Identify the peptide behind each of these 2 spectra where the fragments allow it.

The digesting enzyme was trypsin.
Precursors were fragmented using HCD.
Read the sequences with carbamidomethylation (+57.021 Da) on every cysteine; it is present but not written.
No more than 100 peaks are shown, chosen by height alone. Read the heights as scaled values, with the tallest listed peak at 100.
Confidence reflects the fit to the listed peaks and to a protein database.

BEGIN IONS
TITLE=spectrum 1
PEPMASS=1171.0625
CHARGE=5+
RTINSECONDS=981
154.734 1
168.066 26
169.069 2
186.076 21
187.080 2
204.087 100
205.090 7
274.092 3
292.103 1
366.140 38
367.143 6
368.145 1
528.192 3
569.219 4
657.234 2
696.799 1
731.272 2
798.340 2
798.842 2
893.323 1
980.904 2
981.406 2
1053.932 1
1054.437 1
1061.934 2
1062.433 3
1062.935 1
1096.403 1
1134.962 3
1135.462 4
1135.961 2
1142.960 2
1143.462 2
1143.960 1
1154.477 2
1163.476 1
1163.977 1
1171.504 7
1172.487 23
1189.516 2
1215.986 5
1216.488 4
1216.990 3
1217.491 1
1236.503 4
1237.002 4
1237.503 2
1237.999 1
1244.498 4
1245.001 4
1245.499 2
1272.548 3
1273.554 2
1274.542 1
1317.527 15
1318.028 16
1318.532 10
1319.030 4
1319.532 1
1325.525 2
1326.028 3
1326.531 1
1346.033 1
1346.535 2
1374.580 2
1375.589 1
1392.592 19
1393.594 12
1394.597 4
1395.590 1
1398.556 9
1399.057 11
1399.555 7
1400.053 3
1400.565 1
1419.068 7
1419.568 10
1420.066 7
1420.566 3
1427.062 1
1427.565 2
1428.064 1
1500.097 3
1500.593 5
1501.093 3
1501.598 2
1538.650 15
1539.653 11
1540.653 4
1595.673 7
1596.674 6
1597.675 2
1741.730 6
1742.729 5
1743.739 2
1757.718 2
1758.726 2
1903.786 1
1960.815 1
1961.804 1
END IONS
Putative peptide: none found
Neutral mass: 5850.276 Da

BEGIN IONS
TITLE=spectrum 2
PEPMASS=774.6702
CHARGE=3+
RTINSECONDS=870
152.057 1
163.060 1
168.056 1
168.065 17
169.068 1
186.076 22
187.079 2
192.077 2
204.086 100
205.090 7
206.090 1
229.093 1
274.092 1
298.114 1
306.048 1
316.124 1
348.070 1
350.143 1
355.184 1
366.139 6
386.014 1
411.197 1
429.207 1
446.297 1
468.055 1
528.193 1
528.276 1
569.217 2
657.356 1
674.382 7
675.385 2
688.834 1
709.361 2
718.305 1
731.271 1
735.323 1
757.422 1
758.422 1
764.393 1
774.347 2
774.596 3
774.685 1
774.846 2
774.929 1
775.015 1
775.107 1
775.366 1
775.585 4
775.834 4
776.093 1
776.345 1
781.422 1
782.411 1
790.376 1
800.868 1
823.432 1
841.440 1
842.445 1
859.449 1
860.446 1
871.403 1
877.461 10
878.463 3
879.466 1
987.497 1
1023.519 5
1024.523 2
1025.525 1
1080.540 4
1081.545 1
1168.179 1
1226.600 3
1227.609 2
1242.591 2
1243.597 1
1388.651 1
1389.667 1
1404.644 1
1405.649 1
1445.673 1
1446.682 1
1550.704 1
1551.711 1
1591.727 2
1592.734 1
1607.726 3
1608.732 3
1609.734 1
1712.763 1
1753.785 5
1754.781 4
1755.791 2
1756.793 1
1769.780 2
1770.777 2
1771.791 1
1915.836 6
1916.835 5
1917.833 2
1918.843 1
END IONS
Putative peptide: unassigned
Neutral mass: 2320.989 Da